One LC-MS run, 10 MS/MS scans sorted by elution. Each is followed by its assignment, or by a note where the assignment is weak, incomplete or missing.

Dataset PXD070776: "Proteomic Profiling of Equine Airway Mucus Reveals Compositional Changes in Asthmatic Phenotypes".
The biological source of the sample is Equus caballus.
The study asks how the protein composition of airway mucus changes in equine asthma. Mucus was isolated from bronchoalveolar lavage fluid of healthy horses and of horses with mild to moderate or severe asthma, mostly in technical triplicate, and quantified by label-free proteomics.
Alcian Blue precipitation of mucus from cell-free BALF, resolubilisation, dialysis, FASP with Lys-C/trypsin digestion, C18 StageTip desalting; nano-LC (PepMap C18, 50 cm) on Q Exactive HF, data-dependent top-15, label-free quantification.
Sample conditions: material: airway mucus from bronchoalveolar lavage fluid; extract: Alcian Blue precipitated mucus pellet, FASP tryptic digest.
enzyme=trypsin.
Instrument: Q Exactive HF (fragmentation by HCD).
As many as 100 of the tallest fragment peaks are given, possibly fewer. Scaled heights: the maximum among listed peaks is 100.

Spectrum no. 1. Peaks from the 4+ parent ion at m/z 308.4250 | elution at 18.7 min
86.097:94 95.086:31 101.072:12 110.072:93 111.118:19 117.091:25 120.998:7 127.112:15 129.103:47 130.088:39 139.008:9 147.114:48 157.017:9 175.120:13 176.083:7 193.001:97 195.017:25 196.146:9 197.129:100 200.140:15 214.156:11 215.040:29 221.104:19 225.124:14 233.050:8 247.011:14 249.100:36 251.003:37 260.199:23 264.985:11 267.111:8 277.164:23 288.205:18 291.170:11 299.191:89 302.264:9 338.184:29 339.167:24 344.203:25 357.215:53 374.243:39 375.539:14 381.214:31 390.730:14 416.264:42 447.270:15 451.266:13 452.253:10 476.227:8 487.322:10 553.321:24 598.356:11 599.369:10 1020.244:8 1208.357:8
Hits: {"AEHINIHQLR": 0.98}
Modified residues: none
Molecular formula: C53H87N19O15
Monoisotopic mass: 1229.6629 Da
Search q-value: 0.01
Source protein: Hematopoietic cell-specific Lyn substrate 1 (HCLS1, A0A9L0TC63)
Position in protein: 49-58
Organism: Equus caballus
Measured neutral mass: 1229.671 Da
Stretches of unproven order: A1-E2, N5-I6
Peaks accounted for:
Imm-L/I: 86.097
Imm-Q: 101.072
Imm-H: 110.072
y1: 175.120
y4++: 277.164
y2: 288.205
y8+++: 344.203
y6++: 390.730
y3: 416.264
y7++: 447.270
y4: 553.321

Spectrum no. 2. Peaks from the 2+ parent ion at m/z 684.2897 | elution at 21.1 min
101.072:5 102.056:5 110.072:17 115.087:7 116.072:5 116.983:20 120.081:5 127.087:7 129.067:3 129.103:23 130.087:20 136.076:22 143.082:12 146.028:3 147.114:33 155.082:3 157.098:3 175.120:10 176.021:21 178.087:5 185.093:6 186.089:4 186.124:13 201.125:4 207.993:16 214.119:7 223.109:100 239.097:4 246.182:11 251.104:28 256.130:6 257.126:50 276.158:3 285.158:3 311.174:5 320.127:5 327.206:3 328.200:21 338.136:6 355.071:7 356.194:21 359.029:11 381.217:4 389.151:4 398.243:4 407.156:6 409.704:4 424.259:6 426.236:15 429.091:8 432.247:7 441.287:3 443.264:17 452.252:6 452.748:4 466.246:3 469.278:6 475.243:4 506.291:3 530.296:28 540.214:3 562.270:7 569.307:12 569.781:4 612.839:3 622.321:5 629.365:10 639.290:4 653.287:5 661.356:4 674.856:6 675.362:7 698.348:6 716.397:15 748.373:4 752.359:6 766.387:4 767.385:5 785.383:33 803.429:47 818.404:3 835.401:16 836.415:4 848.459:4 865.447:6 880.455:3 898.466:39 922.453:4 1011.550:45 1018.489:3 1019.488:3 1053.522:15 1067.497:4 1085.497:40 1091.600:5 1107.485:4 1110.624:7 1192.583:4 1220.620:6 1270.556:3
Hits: not identified
Measured neutral mass: 1366.565 Da

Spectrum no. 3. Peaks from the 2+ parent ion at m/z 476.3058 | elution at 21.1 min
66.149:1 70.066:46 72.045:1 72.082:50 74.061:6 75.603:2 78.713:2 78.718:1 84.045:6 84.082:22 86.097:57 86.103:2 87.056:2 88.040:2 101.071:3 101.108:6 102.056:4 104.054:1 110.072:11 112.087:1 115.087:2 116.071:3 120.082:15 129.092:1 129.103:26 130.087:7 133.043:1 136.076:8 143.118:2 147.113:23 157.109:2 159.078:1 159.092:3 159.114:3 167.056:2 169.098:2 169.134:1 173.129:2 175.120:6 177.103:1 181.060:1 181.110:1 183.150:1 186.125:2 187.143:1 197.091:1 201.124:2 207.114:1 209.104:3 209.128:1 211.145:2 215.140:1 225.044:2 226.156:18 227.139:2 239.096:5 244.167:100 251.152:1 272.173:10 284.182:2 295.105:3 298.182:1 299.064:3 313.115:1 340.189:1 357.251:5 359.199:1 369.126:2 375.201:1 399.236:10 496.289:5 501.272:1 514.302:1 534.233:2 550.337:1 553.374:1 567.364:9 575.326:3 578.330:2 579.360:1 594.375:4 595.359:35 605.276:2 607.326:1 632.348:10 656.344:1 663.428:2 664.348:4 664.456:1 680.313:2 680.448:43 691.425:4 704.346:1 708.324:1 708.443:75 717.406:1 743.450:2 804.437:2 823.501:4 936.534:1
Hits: none found
Measured neutral mass: 950.597 Da

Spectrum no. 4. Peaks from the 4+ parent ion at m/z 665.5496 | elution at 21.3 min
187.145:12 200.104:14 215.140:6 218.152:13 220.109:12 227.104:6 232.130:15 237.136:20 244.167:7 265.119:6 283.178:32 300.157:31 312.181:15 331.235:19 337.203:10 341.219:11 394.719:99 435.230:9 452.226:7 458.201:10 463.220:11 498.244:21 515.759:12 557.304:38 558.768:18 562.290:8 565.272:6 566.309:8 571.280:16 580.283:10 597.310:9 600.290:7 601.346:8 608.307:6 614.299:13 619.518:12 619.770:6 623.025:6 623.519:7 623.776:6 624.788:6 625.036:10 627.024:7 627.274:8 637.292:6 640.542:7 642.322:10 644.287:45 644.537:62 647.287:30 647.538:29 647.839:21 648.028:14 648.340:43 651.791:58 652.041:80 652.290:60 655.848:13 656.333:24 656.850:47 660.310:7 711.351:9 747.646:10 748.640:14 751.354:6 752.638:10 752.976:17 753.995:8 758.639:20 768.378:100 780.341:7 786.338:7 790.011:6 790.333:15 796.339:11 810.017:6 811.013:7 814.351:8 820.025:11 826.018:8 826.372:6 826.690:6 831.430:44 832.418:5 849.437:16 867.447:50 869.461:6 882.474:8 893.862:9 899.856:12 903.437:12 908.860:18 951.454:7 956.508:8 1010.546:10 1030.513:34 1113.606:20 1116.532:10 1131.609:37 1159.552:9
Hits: unknown
Measured neutral mass: 2658.169 Da

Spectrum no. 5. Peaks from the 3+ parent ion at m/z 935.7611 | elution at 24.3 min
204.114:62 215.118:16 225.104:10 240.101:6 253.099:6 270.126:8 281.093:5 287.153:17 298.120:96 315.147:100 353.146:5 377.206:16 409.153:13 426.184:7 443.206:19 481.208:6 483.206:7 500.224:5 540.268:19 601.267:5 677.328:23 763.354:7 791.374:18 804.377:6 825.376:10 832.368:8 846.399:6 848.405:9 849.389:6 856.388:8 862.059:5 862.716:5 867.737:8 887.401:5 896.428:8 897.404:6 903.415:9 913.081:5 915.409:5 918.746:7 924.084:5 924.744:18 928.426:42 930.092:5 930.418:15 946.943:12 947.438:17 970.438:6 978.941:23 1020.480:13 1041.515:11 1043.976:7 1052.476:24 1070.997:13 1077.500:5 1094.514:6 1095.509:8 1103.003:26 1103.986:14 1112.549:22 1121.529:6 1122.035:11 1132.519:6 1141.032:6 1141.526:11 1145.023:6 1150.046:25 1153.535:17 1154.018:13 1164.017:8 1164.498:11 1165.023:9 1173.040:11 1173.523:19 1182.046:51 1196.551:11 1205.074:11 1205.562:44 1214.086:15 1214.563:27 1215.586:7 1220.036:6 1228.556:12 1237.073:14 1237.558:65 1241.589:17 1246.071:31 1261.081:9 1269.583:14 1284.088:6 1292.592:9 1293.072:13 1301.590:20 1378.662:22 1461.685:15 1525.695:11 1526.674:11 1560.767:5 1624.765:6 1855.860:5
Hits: {"WQQGTTFTC(+57.02)AVM(+15.99)HEALHNHYTEK": 0.99}
Modified residues: carbamidomethylation on C9 and oxidation on M12
Molecular formula: C122H177N35O38S2
Monoisotopic mass: 2804.2435 Da
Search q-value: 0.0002
Measured neutral mass: 2804.261 Da
Stretches of unproven order: W1-Q2, T21-K23
Peaks accounted for:
a2: 287.153
b2-NH3: 298.120
b2: 315.147
y3: 377.206
int(FTC(+57.02)): 409.153
b3-NH3: 426.184
b3: 443.206
b4-NH3: 483.206
b4: 500.224
y4: 540.268
b5: 601.267
y5: 677.328
y12++: 763.354
y6: 791.374
y13-NH3++: 804.377
b7-NH3: 832.368
y14++: 848.405
b7: 849.389
y7: 928.426
parent-NH3+++: 930.092
b16-H2O++: 930.418
y16-CH4SO++: 946.943
y16-CH4SO++ iso1: 947.438
y16-NH3++: 970.438
y16++: 978.941
y17-CH4SO++: 1020.480
y8: 1041.515
y17-NH3++: 1043.976
y17++: 1052.476
y18-CH4SO++: 1070.997
y18++: 1103.003
y9: 1112.549
y19-CH4SO++: 1121.529
y19-CH4SO++ iso1: 1122.035
y19-NH3++: 1145.023
y19++: 1153.535
b10-NH3: 1164.498
y20-H2O++: 1173.040
y20-NH3++: 1173.523
y20++: 1182.046
y21-H2O++: 1237.073
y21-NH3++: 1237.558
y10: 1241.589
y21++: 1246.071
y22-NH3++: 1301.590
y11: 1378.662
y12: 1525.695
y13-CH4SO: 1560.767
y13: 1624.765
y15: 1855.860

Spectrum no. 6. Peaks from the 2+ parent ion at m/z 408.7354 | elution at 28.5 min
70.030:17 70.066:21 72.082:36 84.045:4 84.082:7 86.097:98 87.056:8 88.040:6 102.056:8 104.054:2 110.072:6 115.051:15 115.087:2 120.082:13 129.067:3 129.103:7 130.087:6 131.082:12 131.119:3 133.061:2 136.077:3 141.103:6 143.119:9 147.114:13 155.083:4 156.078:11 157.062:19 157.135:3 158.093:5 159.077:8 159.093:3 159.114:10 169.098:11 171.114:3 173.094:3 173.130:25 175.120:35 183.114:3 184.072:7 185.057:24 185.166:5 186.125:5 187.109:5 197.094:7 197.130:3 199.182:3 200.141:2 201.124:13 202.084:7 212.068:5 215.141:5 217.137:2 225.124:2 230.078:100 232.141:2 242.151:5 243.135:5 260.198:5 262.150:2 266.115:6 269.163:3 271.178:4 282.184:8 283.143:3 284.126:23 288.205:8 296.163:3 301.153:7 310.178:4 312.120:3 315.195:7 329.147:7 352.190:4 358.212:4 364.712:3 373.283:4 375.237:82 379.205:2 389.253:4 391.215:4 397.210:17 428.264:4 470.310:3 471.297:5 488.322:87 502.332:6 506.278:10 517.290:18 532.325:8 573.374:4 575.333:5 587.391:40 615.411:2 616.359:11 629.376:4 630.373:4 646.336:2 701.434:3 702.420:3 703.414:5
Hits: {"DNVLISR": 0.55}
Measured neutral mass: 815.456 Da
Peaks accounted for:
Imm-V: 72.082
Imm-L/I: 86.097
Imm-N: 87.056
a1: 88.040
y1-NH3: 158.093
int(IS-CO): 173.130
y1: 175.120
int(IS-H2O): 183.114
int(IS): 201.124
a2: 202.084
b2-H2O: 212.068
b2: 230.078
y2: 262.150
a3: 301.153
b3-NH3: 312.120
b3: 329.147
y3-NH3: 358.212
y3: 375.237
y4-H2O: 470.310
y4-NH3: 471.297
y4: 488.322
y5: 587.391
y6: 701.434

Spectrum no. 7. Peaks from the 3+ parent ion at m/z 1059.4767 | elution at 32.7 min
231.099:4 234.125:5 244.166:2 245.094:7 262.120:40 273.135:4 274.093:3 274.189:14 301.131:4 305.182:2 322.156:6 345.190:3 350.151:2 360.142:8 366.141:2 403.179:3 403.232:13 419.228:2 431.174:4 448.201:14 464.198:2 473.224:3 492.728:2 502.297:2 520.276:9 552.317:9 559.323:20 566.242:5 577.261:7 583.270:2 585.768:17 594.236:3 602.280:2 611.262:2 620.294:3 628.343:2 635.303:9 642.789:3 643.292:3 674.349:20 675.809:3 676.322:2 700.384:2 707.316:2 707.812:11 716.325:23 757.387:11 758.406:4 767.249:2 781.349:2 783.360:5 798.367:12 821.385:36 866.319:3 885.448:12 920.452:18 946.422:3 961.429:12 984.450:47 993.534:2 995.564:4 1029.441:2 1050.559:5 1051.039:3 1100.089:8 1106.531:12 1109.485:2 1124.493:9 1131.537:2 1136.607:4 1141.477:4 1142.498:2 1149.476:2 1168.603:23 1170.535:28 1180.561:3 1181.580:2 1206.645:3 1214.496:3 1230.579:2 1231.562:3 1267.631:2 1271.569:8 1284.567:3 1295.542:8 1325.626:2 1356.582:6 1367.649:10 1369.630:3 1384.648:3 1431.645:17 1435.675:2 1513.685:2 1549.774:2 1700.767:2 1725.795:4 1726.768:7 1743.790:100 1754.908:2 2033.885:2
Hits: unidentified
Measured neutral mass: 3175.408 Da

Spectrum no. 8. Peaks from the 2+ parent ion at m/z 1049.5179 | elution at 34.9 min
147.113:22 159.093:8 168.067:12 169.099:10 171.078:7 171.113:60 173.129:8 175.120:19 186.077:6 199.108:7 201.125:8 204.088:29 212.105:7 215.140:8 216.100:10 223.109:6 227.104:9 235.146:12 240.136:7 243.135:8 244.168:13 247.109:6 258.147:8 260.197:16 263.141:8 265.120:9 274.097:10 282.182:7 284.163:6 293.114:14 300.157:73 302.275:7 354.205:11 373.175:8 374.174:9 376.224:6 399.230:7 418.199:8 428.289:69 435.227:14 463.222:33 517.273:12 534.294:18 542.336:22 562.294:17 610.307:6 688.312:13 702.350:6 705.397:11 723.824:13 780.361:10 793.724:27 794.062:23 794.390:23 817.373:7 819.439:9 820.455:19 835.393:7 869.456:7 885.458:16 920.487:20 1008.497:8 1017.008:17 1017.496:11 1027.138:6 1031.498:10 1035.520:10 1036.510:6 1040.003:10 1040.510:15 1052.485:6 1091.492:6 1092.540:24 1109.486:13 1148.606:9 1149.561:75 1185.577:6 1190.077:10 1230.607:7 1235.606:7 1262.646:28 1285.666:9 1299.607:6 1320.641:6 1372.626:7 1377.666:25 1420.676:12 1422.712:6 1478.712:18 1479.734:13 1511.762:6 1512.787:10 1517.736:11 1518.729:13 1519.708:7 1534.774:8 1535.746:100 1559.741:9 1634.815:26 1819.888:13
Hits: unidentified
Measured neutral mass: 2097.021 Da

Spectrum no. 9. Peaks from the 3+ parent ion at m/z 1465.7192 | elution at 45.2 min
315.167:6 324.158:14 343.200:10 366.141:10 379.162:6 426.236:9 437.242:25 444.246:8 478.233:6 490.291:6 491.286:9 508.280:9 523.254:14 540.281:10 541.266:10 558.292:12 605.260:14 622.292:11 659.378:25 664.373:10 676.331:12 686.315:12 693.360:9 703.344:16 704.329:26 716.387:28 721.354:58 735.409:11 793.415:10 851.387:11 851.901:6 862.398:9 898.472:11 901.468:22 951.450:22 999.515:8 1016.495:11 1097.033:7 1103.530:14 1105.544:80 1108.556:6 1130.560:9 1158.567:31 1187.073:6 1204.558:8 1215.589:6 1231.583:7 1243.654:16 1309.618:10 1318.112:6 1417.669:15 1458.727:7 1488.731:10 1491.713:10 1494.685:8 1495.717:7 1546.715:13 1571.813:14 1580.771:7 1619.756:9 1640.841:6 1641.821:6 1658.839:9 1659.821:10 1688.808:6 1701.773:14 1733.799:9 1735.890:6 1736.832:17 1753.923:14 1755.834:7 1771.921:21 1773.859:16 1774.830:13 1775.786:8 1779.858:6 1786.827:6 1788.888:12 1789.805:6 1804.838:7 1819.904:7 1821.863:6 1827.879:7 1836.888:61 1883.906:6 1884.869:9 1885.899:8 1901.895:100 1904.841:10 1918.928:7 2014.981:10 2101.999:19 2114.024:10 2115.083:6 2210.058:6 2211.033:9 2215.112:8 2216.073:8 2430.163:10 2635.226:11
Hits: not identified
Measured neutral mass: 4394.136 Da

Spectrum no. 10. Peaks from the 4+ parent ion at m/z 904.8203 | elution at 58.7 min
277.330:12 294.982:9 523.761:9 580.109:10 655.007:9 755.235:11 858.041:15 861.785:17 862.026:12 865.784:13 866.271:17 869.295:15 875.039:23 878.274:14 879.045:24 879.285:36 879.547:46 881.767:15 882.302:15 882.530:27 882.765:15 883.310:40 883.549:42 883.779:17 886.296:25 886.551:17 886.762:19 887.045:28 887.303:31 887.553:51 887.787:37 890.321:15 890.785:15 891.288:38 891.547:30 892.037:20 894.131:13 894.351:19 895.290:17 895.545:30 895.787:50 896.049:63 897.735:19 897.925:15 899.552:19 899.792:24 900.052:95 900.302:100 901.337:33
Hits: no confident match
Measured neutral mass: 3615.252 Da